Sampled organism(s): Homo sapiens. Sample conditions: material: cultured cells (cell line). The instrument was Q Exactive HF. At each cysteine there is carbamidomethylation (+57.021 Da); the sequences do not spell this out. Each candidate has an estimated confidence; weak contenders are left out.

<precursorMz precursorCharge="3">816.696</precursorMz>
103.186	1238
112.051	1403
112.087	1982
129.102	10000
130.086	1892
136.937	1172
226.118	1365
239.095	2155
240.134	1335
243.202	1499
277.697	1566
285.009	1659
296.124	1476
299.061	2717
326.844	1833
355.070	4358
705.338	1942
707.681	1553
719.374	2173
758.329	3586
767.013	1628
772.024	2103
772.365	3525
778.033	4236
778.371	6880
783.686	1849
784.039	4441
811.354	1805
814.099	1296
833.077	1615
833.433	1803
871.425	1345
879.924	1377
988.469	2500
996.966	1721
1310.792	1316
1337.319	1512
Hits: none found
Observed mass: 2447.066 Da